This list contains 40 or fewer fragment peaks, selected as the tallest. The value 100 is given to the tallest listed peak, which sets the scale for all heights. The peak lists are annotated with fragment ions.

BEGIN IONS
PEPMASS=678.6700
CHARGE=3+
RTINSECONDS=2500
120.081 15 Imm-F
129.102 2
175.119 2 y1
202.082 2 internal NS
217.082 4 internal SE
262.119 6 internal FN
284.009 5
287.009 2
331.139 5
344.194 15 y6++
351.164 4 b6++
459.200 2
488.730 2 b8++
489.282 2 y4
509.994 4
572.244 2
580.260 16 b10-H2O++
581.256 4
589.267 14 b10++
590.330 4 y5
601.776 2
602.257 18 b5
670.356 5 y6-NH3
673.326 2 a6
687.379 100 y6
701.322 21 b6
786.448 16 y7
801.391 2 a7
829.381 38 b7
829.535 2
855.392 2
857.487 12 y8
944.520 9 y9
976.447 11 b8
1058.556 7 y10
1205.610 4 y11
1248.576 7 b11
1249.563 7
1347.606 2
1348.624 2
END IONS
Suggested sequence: RDNSEVQFNSAVPTNLSR 99%
Mods: none; Molecular formula: C84H136N28O31; Monoisotopic mass: 2032.9926 Da; Mass error: -2.2 ppm; Intensity explained: 88%; Bond coverage: 11 of 17; From protein: Mitochondrial tRNA methylthiotransferase CDK5RAP1 (CDK5RAP1, Q96SZ6); Location: 322-339; Species: Homo sapiens; Measured neutral mass: 2032.988 Da; Order taken from the database: R1-E5, N15-S17

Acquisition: The biological source of the sample is Homo sapiens. Fragmentation type: HCD.